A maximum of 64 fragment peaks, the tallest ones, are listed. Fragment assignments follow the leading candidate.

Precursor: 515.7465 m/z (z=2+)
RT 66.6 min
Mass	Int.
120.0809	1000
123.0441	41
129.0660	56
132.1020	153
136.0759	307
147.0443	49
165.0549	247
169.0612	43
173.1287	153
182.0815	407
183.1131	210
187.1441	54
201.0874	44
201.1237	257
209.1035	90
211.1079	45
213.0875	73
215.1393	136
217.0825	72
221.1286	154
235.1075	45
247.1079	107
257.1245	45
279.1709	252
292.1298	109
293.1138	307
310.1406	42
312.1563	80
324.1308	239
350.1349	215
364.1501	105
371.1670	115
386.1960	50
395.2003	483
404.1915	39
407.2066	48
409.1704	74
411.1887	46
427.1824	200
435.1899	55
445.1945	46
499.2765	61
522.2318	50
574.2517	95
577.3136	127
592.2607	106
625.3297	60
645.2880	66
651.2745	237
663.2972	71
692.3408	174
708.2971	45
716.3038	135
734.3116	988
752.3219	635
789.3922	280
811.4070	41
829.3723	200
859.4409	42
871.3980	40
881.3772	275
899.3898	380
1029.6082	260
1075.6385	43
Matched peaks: 132.1020 y1, 279.1709 y2, 209.1035 b2, 324.1308 b3, 522.2318 b5, 651.2745 b6, 752.3219 b7, 899.3898 b8, 734.3116 b7-H2O, 881.3772 b8-H2O, 871.3980 a8, 213.0875 internal DP, 120.0809 imm(F)
Likeliest peptide: AHDPTETFL
Confidence: 99%
Alternatives: none close
Error: +1.7 ppm | Intensity explained: 41% | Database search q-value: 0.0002 | Protein match: Rap guanine nucleotide exchange factor 3 (RAPGEF3, O95398) | Residues whose order the peaks leave open: A1-H2, P4-T5

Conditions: Source organism: Homo sapiens. The peptides were not produced by a protease digestion step. Spectra were acquired on Orbitrap Ascend.